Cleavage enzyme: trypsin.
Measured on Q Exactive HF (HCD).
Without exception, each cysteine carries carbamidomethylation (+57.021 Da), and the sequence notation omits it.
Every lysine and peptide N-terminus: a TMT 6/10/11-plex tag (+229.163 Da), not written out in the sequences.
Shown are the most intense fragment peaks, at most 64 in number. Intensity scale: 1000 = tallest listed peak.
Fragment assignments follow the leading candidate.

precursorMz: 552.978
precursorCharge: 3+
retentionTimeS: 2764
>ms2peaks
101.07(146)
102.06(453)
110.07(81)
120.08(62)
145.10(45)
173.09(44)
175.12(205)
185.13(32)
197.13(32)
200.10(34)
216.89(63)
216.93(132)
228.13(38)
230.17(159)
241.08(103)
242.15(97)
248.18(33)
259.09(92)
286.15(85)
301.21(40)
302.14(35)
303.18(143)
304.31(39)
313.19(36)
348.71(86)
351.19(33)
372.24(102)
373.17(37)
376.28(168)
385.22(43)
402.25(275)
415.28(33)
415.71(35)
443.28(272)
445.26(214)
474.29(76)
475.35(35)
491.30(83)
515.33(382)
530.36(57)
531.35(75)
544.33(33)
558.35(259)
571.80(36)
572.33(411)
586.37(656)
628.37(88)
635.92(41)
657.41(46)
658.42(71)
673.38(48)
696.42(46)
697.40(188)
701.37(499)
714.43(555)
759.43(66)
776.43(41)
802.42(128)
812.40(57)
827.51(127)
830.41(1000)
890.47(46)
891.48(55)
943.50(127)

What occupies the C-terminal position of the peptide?
Arginine, i.e. R.

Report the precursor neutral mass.
1655.912 Da, i.e. (m/z − 1.00728) × 3.

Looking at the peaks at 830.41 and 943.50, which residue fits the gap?
The gap is 113.09, which matches leucine or isoleucine (L/I), residue mass 113.08.

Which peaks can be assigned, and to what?
- 175.12: y1
- 303.18: y2
- 402.25: y3
- 515.33: y4
- 586.37: y5
- 714.43: y6
- 827.51: y7
- 301.21: b1
- 372.24: b2
- 443.28: b3
- 572.33: b4
- 701.37: b5
- 830.41: b6
- 943.50: b7
- 286.15: y2-NH3
- 385.22: y3-NH3
- 697.40: y6-NH3
- 812.40: b6-H2O
- 544.33: a4
- 673.38: a5
- 802.42: a6
- 185.13: internal AL
- 200.10: internal QA
- 228.13: internal VQ
- 241.08: internal EE-H2O
- 242.15: internal LQ
- 259.09: internal EE
- 313.19: internal LQA
- 101.07: immonium Q
- 102.06: immonium E
- 230.17: intact tag

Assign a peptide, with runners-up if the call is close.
{"AAAEEELQALVQR": "confident, 99%"}

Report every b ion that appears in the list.
b1, b2, b3, b4, b5, b6 and b7.